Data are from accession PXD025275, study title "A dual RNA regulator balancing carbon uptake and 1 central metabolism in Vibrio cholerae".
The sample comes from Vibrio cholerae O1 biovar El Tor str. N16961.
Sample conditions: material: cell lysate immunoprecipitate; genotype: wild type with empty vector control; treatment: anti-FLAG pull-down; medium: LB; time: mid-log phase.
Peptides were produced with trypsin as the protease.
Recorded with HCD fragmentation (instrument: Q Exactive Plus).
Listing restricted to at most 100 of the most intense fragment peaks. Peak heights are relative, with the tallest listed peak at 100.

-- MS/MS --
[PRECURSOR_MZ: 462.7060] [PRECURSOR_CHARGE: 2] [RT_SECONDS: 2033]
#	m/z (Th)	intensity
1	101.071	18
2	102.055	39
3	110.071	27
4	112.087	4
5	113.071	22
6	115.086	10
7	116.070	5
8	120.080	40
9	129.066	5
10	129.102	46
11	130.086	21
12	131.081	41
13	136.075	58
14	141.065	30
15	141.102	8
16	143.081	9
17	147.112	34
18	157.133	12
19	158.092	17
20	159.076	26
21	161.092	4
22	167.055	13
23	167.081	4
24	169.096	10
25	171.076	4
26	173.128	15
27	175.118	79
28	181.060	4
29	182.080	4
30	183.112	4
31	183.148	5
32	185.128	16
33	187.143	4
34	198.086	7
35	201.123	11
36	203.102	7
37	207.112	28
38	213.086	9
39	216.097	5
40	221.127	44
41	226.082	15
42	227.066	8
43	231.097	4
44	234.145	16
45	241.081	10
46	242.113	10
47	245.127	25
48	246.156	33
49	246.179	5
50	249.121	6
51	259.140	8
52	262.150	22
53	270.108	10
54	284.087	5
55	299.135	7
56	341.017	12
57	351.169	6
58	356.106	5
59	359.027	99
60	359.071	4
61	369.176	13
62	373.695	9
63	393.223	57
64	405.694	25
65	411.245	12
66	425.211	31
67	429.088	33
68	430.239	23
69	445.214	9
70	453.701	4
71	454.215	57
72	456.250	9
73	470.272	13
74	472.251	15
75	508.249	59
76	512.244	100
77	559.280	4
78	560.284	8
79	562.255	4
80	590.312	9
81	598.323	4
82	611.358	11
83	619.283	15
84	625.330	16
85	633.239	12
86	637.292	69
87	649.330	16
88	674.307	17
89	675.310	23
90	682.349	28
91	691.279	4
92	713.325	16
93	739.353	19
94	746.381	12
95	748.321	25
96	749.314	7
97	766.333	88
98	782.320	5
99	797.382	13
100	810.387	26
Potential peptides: {"GTEEDFAR": "very strong, 99%"}
PTMs: none
Elemental formula: C38H57N11O16
Monoisotopic mass: 923.3985 Da
Precursor error: -1.1 ppm
Backbone bonds with an ion: 6 of 7
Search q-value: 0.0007
Protein match: Pyruvate dehydrogenase complex repressor (VC_2415, Q9KPF3)
Location: 119-126
Measured neutral mass: 923.397 Da
Order not shown by the fragments: G1-T2
Fragment ions: {"175.12": "y1+", "246.16": "y2+", "393.22": "y3+", "508.25": "y4+", "637.29": "y5+", "766.33": "y6+", "159.08": "b2+", "158.09": "y1-NH3+", "619.28": "y5-H2O+", "748.32": "y6-H2O+", "749.31": "y6-NH3+", "141.07": "b2-H2O+", "270.11": "b3-H2O+", "131.08": "a2+", "453.70": "precursor-H2O++", "102.06": "imm. E", "112.09": "imm. R-NH3", "120.08": "imm. F"}